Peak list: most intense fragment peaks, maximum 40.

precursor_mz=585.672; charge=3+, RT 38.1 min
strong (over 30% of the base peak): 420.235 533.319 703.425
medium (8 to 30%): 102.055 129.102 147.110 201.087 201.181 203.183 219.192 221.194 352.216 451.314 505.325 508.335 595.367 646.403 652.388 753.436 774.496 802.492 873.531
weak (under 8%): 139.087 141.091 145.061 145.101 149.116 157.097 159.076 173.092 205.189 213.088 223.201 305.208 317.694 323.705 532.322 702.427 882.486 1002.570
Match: (itraq8)-DIIGVAETGSGK(itraq8)
Probability correct: 99%
Chemical formula: C62[13C]14H131N19[15N]2O25
Theoretical neutral mass: 1754.0035 Da
Explained intensity: 79%
Backbone bonds with an ion: 11 of 11
Observed mass: 1753.994 Da
Order taken from the database: none
Identified fragments:
m/z 102.055: E immonium
m/z 129.102: internal-GV-28
m/z 145.061: internal-GS
m/z 157.097: internal-GV
m/z 159.076: internal-TG
m/z 173.092: internal-AE-28
m/z 201.087: internal-AE
m/z 305.208: tag ion
m/z 317.694: y4-18^2+
m/z 420.235: b1
m/z 451.314: y1
m/z 505.325: a2
m/z 508.335: y2
m/z 533.319: b2
m/z 595.367: y3
m/z 646.403: b3
m/z 652.388: y4
m/z 703.425: b4
m/z 753.436: y5
m/z 774.496: a5
m/z 802.492: b5
m/z 873.531: b6
m/z 1002.570: b7

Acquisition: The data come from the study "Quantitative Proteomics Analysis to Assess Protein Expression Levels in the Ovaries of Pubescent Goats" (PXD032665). Species of origin: Capra hircus. Digestion enzyme: trypsin. The data come from Q Exactive HF.